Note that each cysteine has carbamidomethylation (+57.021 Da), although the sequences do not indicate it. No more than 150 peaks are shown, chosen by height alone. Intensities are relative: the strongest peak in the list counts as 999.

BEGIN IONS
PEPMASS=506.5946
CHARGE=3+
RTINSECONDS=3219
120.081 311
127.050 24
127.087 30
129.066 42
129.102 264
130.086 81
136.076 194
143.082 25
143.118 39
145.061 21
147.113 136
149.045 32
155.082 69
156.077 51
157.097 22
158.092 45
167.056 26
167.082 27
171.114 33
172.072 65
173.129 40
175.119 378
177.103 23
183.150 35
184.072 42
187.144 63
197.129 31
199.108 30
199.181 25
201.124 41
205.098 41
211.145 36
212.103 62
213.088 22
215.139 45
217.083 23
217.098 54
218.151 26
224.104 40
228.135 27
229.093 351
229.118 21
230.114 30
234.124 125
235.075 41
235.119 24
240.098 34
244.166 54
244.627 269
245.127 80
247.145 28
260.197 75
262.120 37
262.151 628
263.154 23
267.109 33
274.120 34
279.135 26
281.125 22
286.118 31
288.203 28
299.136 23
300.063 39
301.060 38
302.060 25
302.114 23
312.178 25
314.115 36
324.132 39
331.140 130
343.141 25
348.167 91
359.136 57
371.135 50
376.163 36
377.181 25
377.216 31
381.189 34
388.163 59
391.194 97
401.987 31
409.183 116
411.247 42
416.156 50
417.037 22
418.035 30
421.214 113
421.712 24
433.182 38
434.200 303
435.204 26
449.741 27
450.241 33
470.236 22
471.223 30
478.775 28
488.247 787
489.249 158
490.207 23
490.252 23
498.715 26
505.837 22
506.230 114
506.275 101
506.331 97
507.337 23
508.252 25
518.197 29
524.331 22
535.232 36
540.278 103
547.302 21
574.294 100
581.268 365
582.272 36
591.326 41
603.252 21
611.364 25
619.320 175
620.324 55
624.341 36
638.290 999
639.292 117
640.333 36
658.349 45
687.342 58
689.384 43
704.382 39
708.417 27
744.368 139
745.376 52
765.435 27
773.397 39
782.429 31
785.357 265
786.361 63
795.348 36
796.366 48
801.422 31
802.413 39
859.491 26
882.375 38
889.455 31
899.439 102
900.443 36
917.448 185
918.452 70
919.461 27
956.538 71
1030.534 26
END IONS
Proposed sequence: AAEHPLPGSGLPTDR, 99%
Theoretical neutral mass: 1516.7634 Da; Error: -0.9 ppm; Bonds covered: 10 of 14; From protein: Serine/threonine-protein kinase D2 (PRKD2, Q9BZL6); Position in protein: 841-855; Taxon: Homo sapiens; Observed mass: 1516.762 Da; Stretches of unproven order: E3-H4, P5-L6, T13-D14
Peak annotations: 488.247 is y(4) | 175.119 is y(1) | 244.627 is y(4)^2 | 917.448 is b(10) | 619.320 is b(6) | 489.249 is y(4) 13C | 409.183 is b(4) | 899.439 is b(10)-H2O | 391.194 is y(3) | 245.127 is y(4)^2 13C | 918.452 is b(10) 13C | 620.324 is b(6) 13C | 158.092 is y(1)-NH3 | 658.349 is y(6) | 205.098 is b(4)^2 | 591.326 is a(6) | 802.413 is y(8) | 773.397 is b(8) | 900.443 is b(10)-H2O 13C | 381.189 is a(4) | 889.455 is a(10) | 471.223 is y(4)-NH3 | 919.461 is b(10) 13C2 | 1030.534 is b(11) | 143.082 is b(2) | 490.252 is y(4) 13C2 | 299.136 is int. PGSG | 470.236 is y(4)-H2O

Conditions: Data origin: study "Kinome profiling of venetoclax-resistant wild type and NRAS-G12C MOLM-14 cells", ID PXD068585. The sample comes from Homo sapiens. Experimental condition: strain: MOLM-14; material: cells; genotype: NRAS G12C; extract: multiplexed kinase inhibitor bead enrichment. Protein digestion was performed with trypsin. The fragmentation method was HCD, and the measurements were made on Q Exactive HF.